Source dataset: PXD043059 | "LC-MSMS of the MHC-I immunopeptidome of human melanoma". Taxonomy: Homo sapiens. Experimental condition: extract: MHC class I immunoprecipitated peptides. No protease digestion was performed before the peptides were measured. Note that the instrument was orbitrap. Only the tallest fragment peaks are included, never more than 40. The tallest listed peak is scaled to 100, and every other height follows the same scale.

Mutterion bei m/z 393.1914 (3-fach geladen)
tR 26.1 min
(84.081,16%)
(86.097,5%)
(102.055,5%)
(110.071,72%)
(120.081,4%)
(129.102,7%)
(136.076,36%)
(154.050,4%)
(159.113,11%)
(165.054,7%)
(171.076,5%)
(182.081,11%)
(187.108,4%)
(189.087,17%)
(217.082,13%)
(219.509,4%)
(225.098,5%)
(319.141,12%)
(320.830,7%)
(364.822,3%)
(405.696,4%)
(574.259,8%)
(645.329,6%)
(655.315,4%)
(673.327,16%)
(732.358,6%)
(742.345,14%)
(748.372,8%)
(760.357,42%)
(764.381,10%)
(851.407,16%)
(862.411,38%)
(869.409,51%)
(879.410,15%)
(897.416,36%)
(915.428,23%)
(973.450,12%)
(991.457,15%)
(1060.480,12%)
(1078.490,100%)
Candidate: VSENSRVSHY, 99%
Formula: C49H76N16O18 | Error: +0.0 ppm | Matched intensity: 58% | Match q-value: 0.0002
Peak annotations: 102.055 immonium E | 110.071 immonium H | 136.076 immonium Y | 159.113 a2 | 182.081 y1 | 187.108 b2 | 189.087 int. SE-CO | 217.082 int. SE | 225.098 int. SH | 319.141 y2 | 645.329 a6 | 655.315 b6-H2O | 673.327 b6 | 748.372 y6 | 862.411 y7 | 973.450 y8-H2O | 991.457 y8 | 1060.480 y9-H2O | 1078.490 y9